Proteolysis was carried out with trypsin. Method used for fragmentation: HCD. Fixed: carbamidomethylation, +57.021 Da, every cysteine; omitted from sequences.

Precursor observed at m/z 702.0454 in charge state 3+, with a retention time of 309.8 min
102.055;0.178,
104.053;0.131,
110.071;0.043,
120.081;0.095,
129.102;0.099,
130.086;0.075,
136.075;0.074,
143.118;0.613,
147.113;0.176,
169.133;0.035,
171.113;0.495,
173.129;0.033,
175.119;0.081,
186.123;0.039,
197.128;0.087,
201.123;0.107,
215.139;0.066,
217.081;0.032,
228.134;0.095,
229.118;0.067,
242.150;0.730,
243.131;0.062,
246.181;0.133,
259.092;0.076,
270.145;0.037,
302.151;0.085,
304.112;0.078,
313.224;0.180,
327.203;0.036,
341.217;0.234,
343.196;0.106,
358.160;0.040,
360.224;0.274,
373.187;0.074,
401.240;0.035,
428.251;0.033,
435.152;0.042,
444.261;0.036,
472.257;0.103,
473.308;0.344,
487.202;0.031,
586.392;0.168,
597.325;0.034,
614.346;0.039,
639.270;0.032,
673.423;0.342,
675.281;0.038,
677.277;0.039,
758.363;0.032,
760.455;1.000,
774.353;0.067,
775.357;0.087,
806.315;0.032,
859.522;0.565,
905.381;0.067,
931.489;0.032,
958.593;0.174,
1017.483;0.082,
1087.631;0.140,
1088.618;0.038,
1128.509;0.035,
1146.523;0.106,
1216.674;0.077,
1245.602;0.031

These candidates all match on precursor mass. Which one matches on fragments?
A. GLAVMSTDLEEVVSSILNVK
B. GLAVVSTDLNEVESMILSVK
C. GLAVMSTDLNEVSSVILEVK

(A)

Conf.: 99%
Fragment ions: imm E at 102.055 | imm M at 104.053 | y1-H2O at 129.102 | y1-NH3 at 130.086 | a2 at 143.118 | y1 at 147.113 | b2 at 171.113 | internal-SI-CO at 173.129 | internal-SI at 201.123 | internal-LE-CO at 215.139 | internal-TD at 217.081 | internal-LN at 228.134 | internal-DL at 229.118 | b3 at 242.150 | internal-LE at 243.131 | y2 at 246.181 | internal-EE at 259.092 | internal-AVM at 302.151 | internal-STD at 304.112 | a4 at 313.224 | internal-LNV at 327.203 | b4 at 341.217 | y3-NH3 at 343.196 | internal-DLE at 358.160 | y3 at 360.224 | internal-SSIL at 401.240 | internal-SILN at 428.251 | internal-MSTD at 435.152 | a5 at 444.261 | b5 at 472.257 | y4 at 473.308 | internal-DLEE at 487.202 | y5 at 586.392 | y6 at 673.423 | y7 at 760.455 | b8 at 775.357 | y8 at 859.522 | y9 at 958.593 | b10 at 1017.483 | y10 at 1087.631 | b11 at 1146.523 | y11 at 1216.674 | b12 at 1245.602